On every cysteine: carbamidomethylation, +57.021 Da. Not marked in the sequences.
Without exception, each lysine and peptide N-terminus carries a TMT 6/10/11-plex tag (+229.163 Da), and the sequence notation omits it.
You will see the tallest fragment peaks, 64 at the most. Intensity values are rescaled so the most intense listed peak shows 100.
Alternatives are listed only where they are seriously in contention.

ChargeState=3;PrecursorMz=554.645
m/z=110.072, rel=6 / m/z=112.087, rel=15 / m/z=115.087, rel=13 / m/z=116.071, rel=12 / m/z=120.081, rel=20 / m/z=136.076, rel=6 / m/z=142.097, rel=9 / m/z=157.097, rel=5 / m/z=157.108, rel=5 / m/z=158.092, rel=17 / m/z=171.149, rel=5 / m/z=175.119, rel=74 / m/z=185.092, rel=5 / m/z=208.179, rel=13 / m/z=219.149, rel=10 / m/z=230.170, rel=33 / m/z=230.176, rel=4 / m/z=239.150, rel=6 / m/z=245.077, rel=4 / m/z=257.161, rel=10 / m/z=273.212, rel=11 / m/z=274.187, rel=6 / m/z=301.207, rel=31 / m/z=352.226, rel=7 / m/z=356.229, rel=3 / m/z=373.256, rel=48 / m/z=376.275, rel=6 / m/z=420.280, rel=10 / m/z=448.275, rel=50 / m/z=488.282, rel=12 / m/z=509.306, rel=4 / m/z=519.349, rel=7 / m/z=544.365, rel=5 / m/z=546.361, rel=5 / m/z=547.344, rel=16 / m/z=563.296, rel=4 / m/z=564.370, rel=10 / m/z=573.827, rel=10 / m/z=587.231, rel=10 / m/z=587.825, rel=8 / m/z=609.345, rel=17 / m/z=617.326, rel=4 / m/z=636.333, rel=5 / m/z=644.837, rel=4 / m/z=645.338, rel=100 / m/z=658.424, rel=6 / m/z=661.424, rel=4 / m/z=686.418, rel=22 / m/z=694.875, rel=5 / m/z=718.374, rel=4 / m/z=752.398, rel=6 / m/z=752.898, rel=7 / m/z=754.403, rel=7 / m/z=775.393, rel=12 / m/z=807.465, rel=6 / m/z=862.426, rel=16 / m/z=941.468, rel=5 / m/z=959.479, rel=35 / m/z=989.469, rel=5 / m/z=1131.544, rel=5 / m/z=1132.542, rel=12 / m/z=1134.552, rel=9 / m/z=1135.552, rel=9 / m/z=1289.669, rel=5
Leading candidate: AFVRPSGTEDVVR [99%]
Modifications: only the fixed ones
Formula: C70[13C]4H121N20[15N]O22
Calculated monoisotopic mass: 1660.9100 Da
Share of listed intensity explained: 73%
Backbone bonds with an ion: 12 of 12
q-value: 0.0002
Protein match: Phosphoacetylglucosamine mutase (PGM3, O95394)
Residues: 493-505
Organism: Homo sapiens
Observed mass: 1660.913 Da
Explained peaks: 645.338 b10^2, 175.119 y1, 448.275 b2, 373.256 y3, 959.479 y9, 230.170 tag ion, 301.207 b1, 686.418 b4-17, 120.081 immonium F, 158.092 y1-17, 862.426 y8, 547.344 b3, 112.087 immonium R-17, 775.393 y7, 488.282 y4, 273.212 a1, 257.161 y2-17, 420.280 a2, 587.231 PSGTED internal, 587.825 b9^2, 519.349 a3, 352.226 b4^2, 274.187 y2, 157.108 y1-18, 157.097 PS-28 internal, 941.468 y9-18, 636.333 b10-18^2, 185.092 PS internal, 694.875 b11^2, 1289.669 b10, 617.326 y5, 718.374 y6, 245.077 ED internal, 356.229 y3-17

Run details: The sample was taken from Homo sapiens. The sample: run type: fraction series; material: cells; fraction: 5. The protease here was trypsin. Acquisition details: instrument Q Exactive HF, fragmentation HCD.